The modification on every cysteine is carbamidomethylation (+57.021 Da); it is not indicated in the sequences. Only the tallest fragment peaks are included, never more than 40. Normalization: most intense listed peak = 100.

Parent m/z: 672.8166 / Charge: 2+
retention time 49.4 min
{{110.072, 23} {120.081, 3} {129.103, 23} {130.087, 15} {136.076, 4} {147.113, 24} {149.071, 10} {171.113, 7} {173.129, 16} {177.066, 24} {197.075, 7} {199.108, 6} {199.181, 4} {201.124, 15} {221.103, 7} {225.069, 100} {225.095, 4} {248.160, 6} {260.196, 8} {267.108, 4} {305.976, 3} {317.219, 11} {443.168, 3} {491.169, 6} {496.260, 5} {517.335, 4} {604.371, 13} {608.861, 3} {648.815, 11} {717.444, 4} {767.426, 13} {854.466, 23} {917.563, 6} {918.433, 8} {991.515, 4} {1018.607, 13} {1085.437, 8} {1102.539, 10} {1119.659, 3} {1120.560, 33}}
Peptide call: unknown

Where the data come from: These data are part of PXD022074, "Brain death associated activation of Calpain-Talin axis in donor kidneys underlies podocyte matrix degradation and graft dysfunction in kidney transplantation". The sample was taken from Homo sapiens. For digestion, trypsin was used. Analysis was carried out on Q Exactive HF.